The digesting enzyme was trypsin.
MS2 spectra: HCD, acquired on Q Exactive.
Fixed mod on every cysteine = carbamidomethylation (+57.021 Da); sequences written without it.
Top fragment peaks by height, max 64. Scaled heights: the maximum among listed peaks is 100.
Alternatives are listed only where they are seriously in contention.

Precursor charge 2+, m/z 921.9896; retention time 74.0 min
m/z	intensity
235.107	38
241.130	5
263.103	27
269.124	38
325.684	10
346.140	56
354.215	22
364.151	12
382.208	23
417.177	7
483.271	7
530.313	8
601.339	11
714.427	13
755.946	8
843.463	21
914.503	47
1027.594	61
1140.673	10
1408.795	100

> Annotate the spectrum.
530.31 y4, 601.34 y5 +A, 714.43 y6 +I, 843.46 y7 +E, 914.50 y8 +A, 1027.59 y9 +I, 1140.67 y10 +I, 1408.80 y13 +PGN, 263.10 b2 +DF, 364.15 b3 +T, 346.14 b3-H2O, 417.18 b4-H2O, 235.11 a2, 269.12 int(PGN), 382.21 int(PGNI)

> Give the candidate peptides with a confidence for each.
DFTAPGNIIAEIAQLNR
How sure: high
Could also be: none